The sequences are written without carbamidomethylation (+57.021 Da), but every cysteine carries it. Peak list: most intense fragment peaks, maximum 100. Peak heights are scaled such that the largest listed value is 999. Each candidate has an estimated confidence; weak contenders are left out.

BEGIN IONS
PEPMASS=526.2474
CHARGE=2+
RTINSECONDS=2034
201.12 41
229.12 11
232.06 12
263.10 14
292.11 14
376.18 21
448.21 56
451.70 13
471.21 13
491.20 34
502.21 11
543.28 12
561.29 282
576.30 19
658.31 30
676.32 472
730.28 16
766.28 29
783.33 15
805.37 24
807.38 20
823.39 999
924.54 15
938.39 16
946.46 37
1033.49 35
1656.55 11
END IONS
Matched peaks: {"201.12": "a2", "229.12": "b2", "376.18": "b3", "448.21": "y4", "491.20": "b4", "543.28": "y5-H2O", "561.29": "y5", "658.31": "y6-H2O", "676.32": "y6", "805.37": "y7-H2O", "823.39": "y7"}
ID: DIFDLTDGR (99%)
Formula: C45H70N12O17 | Calculated mass: 1050.4982 Da | Backbone bonds with an ion: 4 of 8 | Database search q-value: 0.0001 | Protein match: Uncharacterized protein (PDIGIT_LOCUS13859, A0A9W4URC4) | Protein positions: 122-130 | Precursor neutral mass: 1050.480 Da

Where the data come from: Sample from Periconia digitata. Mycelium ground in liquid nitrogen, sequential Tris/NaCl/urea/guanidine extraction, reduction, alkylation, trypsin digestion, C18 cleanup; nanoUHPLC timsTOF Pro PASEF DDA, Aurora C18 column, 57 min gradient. Recorded for this sample: strain: Y3 (CNCM I-4278); material: mycelium. Digest: trypsin. Measured on timsTOF Pro.